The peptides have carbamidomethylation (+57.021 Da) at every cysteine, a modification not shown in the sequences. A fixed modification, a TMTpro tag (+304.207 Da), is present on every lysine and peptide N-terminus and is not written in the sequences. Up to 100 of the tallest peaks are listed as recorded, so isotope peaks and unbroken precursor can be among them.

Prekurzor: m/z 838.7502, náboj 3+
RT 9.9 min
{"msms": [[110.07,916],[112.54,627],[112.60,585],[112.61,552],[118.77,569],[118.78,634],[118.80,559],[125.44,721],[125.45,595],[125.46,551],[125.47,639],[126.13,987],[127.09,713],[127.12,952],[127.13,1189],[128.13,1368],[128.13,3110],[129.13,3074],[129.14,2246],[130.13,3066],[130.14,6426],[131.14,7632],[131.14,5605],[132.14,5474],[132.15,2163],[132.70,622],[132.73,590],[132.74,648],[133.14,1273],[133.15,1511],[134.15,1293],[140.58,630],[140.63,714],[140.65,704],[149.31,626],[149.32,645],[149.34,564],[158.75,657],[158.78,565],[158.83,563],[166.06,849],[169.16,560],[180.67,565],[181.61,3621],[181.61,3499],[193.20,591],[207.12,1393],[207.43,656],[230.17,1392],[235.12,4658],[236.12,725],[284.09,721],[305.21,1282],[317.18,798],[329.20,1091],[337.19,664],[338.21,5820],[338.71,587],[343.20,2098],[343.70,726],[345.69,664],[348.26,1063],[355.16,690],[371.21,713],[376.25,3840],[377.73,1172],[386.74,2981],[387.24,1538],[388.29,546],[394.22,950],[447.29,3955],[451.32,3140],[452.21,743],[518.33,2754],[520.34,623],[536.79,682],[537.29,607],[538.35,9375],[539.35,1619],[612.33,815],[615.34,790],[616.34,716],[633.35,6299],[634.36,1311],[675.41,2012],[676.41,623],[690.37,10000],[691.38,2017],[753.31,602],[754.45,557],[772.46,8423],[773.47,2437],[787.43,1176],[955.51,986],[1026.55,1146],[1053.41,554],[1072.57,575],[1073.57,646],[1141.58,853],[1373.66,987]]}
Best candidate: AAADGPPAADGEDGQDPHSK
Match probability: 99%
Elemental formula: C93[13C]14H166N26[15N]4O39
Theoretical neutral mass: 2513.2280 Da
Bonds covered: 14 of 19
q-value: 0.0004
Taxon: Homo sapiens
Cleavage: one end was not made by the enzyme
Residues whose order the peaks leave open: P7-A8, G11-D13, G14-D16
Fragment annotation: b5+ at 690.37; y2+ at 538.35; y4+ at 772.46; tag reporter at 131.14; tag reporter at 130.14; b4+ at 633.35; y3++ at 338.21; tag reporter at 131.14; tag reporter at 132.14; internal PH at 235.12; b2+ at 447.29; b1+ at 376.25; y1+ at 451.32; tag reporter at 128.13; tag reporter at 129.13; tag reporter at 130.13; y4++ at 386.74; b3+ at 518.33; y4+ isotope at 773.47; tag reporter at 129.14; tag reporter at 132.15; b5+ isotope at 691.38; y3+ at 675.41; y2+ isotope at 539.35; y4++ isotope at 387.24; tag reporter at 133.15; internal PH-CO at 207.12; tag reporter at 128.13; b4+ isotope at 634.36; tag reporter at 134.15; tag ion at 305.21; tag reporter at 133.14; tag reporter at 127.13; b6+ at 787.43; y4-H2O++ at 377.73; b9+ at 1026.55; y3-H2O++ at 329.20; a1+ at 348.26; tag reporter at 126.13; y10+ at 1373.66; b8+ at 955.51; tag reporter at 127.12; imm. H at 110.07; b10+ at 1141.58; b4-H2O+ at 615.34; internal PPAAD at 452.21; internal PH isotope at 236.12; internal PAAD at 355.16; y7++ at 536.79; internal PPAA at 337.19; y7+ isotope at 1073.57; y2-H2O+ at 520.34; y3+ isotope at 676.41; y7++ isotope at 537.29; y3++ isotope at 338.71; y7+ at 1072.57; y4-H2O+ at 754.45

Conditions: The sample derives from Homo sapiens. The study asks why Merkel cell carcinoma cells are sensitive to PRMT5 inhibition. Cells were treated with a PRMT5 inhibitor for 4, 8 or 12 days and profiled by multiplexed TMT proteomics, alongside CRISPR screening and transcriptome analysis of detained intron splicing. Sample conditions: material: Merkel cell carcinoma cells. Peptides were generated by digestion with trypsin. The instrument in this experiment was Orbitrap Eclipse; ions were fragmented by HCD.